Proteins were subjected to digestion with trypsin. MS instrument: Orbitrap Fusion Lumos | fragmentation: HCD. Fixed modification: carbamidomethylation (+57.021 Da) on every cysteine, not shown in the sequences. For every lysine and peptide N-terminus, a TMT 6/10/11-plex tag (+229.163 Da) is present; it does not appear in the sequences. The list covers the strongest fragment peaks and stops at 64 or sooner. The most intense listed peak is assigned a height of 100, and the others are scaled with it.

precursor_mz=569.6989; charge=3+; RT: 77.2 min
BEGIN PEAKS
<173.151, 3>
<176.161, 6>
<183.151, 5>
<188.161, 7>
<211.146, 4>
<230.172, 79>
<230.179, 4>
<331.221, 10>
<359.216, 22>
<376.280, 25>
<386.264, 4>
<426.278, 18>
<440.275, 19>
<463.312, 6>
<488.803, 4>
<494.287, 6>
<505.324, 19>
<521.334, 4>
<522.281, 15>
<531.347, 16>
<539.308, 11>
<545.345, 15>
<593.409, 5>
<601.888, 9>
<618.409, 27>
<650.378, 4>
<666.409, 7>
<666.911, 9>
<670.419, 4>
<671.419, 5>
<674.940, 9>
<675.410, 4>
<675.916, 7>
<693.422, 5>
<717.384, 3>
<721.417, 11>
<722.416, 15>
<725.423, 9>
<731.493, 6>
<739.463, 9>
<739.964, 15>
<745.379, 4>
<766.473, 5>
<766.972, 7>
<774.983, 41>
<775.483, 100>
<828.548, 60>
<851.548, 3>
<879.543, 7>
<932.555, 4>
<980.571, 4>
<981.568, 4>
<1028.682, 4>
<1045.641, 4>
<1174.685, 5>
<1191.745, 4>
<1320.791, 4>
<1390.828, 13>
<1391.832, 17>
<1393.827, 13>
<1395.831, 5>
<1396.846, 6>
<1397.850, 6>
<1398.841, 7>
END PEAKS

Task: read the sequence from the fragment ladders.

Taking the precursor at m/z 569.6989 with its charge of 3+, we get a neutral mass of 1706.075 Da.

y ladder as read from the C-terminus, with water plus a proton (19.018) as the base:
y1 376.280: +357.262 = K(+229.16)
y2 505.324: +129.044 = E
y3 618.409: +113.085 = L/I
y4 731.493: +113.084 = L/I
y5 828.548: +97.055 = P
Step from the last y ion to MH+: 878.53 = a gap of unknown composition

b-ion ladder, read starting at the N-terminus, from a single proton (1.007):
b1 359.216: +358.209 = E with the terminal +229.16
b2 522.281: +163.065 = Y
b3 879.543: +357.262 = K(+229.16)

EYKPILEK, calculated mass 1706.059 Da, is the peptide that was matched. The ladders do not distinguish L from I.

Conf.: 0.99
Annotated peaks: 230.172 [tag ion], 331.221 [a1], 359.216 [b1], 376.280 [y1], 440.275 [b3^2], 488.803 [b4^2], 494.287 [a2], 505.324 [y2], 522.281 [b2], 545.345 [b5^2], 593.409 [y6^2], 601.888 [b6^2], 618.409 [y3], 666.409 [b7^2], 666.911 [b7^2 13C], 674.940 [y7^2], 731.493 [y4], 828.548 [y5], 851.548 [a3], 879.543 [b3]